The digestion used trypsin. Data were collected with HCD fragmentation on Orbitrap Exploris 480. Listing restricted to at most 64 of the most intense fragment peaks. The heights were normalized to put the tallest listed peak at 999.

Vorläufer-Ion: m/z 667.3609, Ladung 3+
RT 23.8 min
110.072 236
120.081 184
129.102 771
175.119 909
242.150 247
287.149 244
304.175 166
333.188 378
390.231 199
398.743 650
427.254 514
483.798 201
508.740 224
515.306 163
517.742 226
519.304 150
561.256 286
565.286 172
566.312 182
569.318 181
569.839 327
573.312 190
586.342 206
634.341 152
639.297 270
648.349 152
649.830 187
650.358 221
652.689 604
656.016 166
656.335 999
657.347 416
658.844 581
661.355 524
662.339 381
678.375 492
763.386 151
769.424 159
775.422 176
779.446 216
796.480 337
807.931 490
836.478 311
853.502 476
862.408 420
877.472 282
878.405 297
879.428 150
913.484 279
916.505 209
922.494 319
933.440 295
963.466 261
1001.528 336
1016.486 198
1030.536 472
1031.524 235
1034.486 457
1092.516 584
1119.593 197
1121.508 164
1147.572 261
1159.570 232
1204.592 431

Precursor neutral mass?
1999.061 Da; that is (m/z − 1.00728) times 3.

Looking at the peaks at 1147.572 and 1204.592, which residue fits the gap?
For a gap of 57.020, the match is glycine (G), with residue mass 57.021.

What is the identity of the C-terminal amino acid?
R, arginine.

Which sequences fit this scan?
TQRFEAEATLGPLASPRR, 99%

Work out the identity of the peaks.
imm(F) (120.08), y1 (175.12), y7-NH3^2 (390.23), y7^2 (398.74), y8^2 (427.25), y9^2 (483.80), b9-H2O^2 (508.74), y4 (515.31), b9^2 (517.74), b10-H2O^2 (565.29), y5-NH3 (569.32), y11^2 (569.84), y5 (586.34), parent-H2O^3 (661.36), y7-NH3 (779.45), y7 (796.48), y15^2 (807.93), y8-NH3 (836.48), y8 (853.50), b7 (862.41), y16-NH3^2 (877.47), b17^2 (913.48), b8 (933.44), b9-H2O (1016.49), b9 (1034.49), b10 (1147.57), b11 (1204.59)
Probably mixed in: FRNFLPPESAR (2+, m/z 667.36): b2 (304.18), y3 (333.19), y6 (656.34), b5 (678.38), y7 (769.42), b6 (775.42), y9 (1030.54)